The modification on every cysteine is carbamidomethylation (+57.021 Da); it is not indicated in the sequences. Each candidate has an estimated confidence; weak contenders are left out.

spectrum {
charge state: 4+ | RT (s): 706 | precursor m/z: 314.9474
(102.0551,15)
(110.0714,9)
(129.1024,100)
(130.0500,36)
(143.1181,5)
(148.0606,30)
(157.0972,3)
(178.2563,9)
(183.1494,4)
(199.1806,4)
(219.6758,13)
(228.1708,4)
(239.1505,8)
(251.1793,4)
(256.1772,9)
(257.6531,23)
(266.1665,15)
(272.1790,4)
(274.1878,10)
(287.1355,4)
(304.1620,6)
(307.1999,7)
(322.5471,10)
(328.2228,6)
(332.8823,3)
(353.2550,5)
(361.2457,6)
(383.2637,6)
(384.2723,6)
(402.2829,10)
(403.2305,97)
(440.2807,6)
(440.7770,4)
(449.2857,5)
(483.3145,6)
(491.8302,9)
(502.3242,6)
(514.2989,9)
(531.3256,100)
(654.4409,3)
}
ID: VKRKLQKDLE
Probability correct: 0.90
Could also be: none
Formula: C55H101N17O16 | Calculated mass: 1255.7612 Da | Share of listed intensity explained: 15% | Backbone bonds with an ion: 4 of 9 | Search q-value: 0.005 | Protein: Myosin-9 (MYH9, P35579) | Position in protein: 1386-1395 | Taxon: Homo sapiens | Measured neutral mass: 1255.760 Da | Residues the ladder does not order: V1-K2, K4-D8
Peaks accounted for:
immonium E 102.06
y1-H2O 130.05
y1 148.06
b2 228.17
b8+++ 332.88
b3 384.27

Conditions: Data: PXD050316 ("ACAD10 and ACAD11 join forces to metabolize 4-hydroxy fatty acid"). This sample is of Homo sapiens origin. Conditions of this sample: material: cell lysate affinity pull-down; extract: anti-HA pull-down. Proteolysis: Glu-C. Fragmentation by HCD; spectra measured on Orbitrap Fusion Lumos.